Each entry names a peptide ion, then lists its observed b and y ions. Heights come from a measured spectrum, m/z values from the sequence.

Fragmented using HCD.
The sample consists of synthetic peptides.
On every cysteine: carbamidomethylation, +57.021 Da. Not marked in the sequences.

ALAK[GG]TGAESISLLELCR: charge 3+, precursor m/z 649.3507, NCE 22
175.1190 / 4 y1
185.1284 / 15 b2
256.1656 / 6 b3
335.1496 / 18 y2
345.6838 / 11 y5++
402.2258 / 5 y6++
445.7419 / 11 y7++
448.2337 / 33 y3
472.2458 / 12 b9++
498.3035 / 9 b4
528.7878 / 5 b10++
572.3038 / 21 b11++
577.2762 / 94 y4
599.3511 / 5 b5
628.8459 / 12 b12++
685.3879 / 16 b13++
690.3604 / 100 y5
749.9092 / 9 b14++
803.4444 / 28 y6
845.9432 / 8 y14++
856.4523 / 13 b8
881.4618 / 29 y15++
890.4764 / 85 y7
943.4843 / 23 b9
1003.5605 / 6 y8
1056.5684 / 17 b10
1090.5925 / 5 y9
1143.6005 / 10 b11
1256.6844 / 13 b12

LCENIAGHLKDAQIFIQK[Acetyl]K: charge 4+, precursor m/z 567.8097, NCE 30
147.1128 / 19 y1
274.1220 / 32 b2
279.6841 / 4 y4++
317.2183 / 27 y2
353.2183 / 4 y5++
409.7604 / 3 y6++
445.2769 / 29 y3
484.2418 / 4 b13+++
517.2075 / 19 b4
558.3610 / 71 y4
622.6914 / 4 y16+++
630.2916 / 10 b5
661.8297 / 5 b12++
665.7056 / 16 y17+++
687.4112 / 4 y11++
705.4294 / 100 y5
719.0491 / 45 y18+++
725.8590 / 33 b13++
755.9407 / 5 y12++
782.4011 / 12 b14++
784.4514 / 19 y13++
818.5134 / 22 y6
819.9699 / 27 y14++
876.5120 / 6 y15++
933.5334 / 12 y16++

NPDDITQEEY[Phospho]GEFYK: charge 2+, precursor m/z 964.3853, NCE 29
147.1128 / 18 y1
212.1030 / 22 b2
310.1761 / 29 y2
327.1299 / 13 b3
442.1569 / 100 b4
457.2445 / 30 y3
555.2409 / 27 b5
643.3086 / 23 y5
886.3383 / 40 y6
907.3638 / 40 y14++
1015.3809 / 33 y7
1144.4235 / 25 y8
1373.5297 / 73 y10

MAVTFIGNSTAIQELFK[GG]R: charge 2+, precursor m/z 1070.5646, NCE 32
175.1190 / 19 y1
203.0849 / 21 b2
302.1533 / 16 b3
403.2010 / 7 b4
417.2568 / 12 y2
550.2694 / 16 b5
677.4093 / 12 y4
806.4519 / 13 y5
934.5105 / 27 y6
1047.5946 / 24 y7
1118.6317 / 19 y8
1219.6793 / 23 y9
1306.7114 / 15 y10
1420.7543 / 24 y11
1477.7758 / 100 y12
1590.8599 / 27 y13
1737.9282 / 8 y14

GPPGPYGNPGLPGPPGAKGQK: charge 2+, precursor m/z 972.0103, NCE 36
147.1128 / 3 y1
155.0815 / 33 b2
252.1343 / 14 b3
309.1557 / 9 b4
332.1928 / 11 y3
406.2085 / 5 b5
460.2878 / 11 y4
531.3250 / 4 y5
569.2719 / 13 b6
588.3464 / 5 y6
626.2933 / 7 b7
685.3992 / 15 y7
740.3362 / 11 b8
769.4097 / 3 y16++
782.4519 / 48 y8
817.9361 / 2 y17++
837.3890 / 3 b9
839.4734 / 12 y9
894.4105 / 4 b10
894.9732 / 3 y19++
936.5261 / 100 y10
943.4996 / 3 y20++
1007.4945 / 11 b11
1049.6102 / 5 y11
1104.5472 / 2 b12
1106.6317 / 6 y12
1203.6844 / 35 y13
1317.7274 / 2 y14
1374.7488 / 5 y15
1634.8649 / 2 y17
1691.8864 / 3 y18
1788.9391 / 7 y19

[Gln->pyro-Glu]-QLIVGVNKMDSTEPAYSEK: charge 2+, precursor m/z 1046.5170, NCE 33
147.1128 / 22 y1
276.1554 / 14 y2
338.2074 / 61 b3
363.1874 / 60 y3
437.2758 / 45 b4
494.2973 / 68 b5
526.2507 / 35 y4
593.3657 / 9 b6
597.2878 / 9 y5
693.3163 / 5 y12++
694.3406 / 100 y6
750.3378 / 4 y13++
823.3832 / 8 y7
828.3827 / 6 y15++
835.5036 / 1 b8
877.9169 / 4 y16++
924.4309 / 6 y8
934.4589 / 1 y17++
966.5441 / 6 b9
1011.4630 / 16 y9
1081.5710 / 7 b10
1126.4899 / 17 y10
1168.6030 / 1 b11
1257.5304 / 17 y11
1385.6254 / 8 y12
1398.6934 / 6 b13
1499.6682 / 12 y13
1566.7832 / 1 b15
1598.7367 / 1 y14
1655.7582 / 6 y15
1754.8265 / 2 y16